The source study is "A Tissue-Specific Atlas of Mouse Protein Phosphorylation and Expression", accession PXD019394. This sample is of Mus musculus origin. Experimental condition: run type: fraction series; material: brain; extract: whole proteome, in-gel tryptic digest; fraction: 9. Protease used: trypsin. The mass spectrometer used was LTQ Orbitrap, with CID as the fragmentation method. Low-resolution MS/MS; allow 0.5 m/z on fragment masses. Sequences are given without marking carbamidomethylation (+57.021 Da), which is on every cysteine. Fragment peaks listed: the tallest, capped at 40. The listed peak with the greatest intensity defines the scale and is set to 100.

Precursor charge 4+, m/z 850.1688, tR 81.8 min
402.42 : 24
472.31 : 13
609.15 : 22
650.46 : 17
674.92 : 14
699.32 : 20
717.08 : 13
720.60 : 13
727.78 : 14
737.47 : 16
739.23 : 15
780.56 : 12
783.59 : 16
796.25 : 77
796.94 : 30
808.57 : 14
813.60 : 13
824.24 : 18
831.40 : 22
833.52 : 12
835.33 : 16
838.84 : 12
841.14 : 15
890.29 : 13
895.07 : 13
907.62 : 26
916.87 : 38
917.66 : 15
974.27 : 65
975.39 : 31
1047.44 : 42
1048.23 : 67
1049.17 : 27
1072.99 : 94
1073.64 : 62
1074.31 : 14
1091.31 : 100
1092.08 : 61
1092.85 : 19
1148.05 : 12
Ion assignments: y12^2+ 674.92, y16^2+ 916.87, y17^2+ 974.27, y18^2+ 1048.23, y18^3+ 699.32, y19^2+ 1091.31, y20^2+ 1148.05, b7 831.40, b11^2+ 609.15, b14^2+ 783.59, y4-18 472.31, b16-18^2+ 895.07
Sequence: IKVDEFVTGNLSFDQIN(deam)QAFDLMHSGDSIR - very low or IKVDEFVTGNLSFDQINQ(deam)AFDLMHSGDSIR - very low
Positional isomers that this scan does not fully resolve.
Neutral mass: 3396.646 Da